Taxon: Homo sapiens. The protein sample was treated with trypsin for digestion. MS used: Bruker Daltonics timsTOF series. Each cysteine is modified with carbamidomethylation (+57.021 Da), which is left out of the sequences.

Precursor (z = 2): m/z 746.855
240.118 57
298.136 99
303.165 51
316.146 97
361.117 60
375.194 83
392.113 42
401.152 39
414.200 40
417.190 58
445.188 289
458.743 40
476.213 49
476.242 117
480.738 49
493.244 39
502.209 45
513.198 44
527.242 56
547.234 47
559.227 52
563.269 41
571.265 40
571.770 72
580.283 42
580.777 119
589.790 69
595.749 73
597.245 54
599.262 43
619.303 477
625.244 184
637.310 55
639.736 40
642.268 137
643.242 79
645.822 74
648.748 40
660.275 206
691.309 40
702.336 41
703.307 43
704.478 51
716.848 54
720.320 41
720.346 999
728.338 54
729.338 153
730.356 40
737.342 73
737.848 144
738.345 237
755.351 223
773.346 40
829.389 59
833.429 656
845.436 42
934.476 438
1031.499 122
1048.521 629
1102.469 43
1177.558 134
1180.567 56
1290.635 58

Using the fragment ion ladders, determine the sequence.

The precursor at m/z 746.855, charge 2+, has a neutral mass of 1491.695 Da.

Start at 19.018 (water plus a proton) and follow the y series from the C-terminus:
y? 375.194: +356.176 = residues left unassigned
y? 476.242: +101.048 = T
y? 619.303: +143.061 = E(+14.02)
y? 720.346: +101.043 = T
y? 833.429: +113.083 = L/I
y? 934.476: +101.047 = T
y? 1048.521: +114.045 = N
y? 1177.558: +129.037 = E
y? 1290.635: +113.077 = L/I
MH+ - last y ion: 202.07 = maybe A + M, or D + S; order not shown

b ladder as read from the N-terminus, with a proton (1.007) as the base:
b? 316.146: +315.139 = maybe E + W; order not shown
b? 445.188: +129.042 = E
b? 559.227: +114.039 = N
b? 660.275: +101.048 = T

Putting the steps together: <202.07>LENTLTE(me)T<356.176>. This is not a full sequence. L stands for leucine or isoleucine, which have the same mass.

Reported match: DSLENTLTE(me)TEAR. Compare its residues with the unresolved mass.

Gap 202.07 -> DS (202.059)
Gap 356.176 -> EAR (356.181)
Peptide mass: 1491.705 Da (calculated).

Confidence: high
Matched peaks: {"b(3)-H2O": 298.136, "b(3)": 316.146, "y(3)": 375.194, "a(4)": 417.190, "b(4)": 445.188, "y(4)": 476.242, "b(5)": 559.227, "y(10)-H2O^2": 580.283, "y(10)-NH3^2": 580.777, "y(5)": 619.303, "y(11)-NH3^2": 637.310, "b(6)-H2O": 642.268, "b(6)-NH3": 643.242, "y(11)^2": 645.822, "b(6)": 660.275, "y(6)-H2O": 702.336, "y(6)": 720.346, "parent-H2O^2": 737.848, "parent-NH3^2": 738.345, "b(7)-H2O": 755.351, "y(7)": 833.429, "y(8)": 934.476, "y(9)-NH3": 1031.499, "y(9)": 1048.521, "y(10)": 1177.558, "y(11)": 1290.635}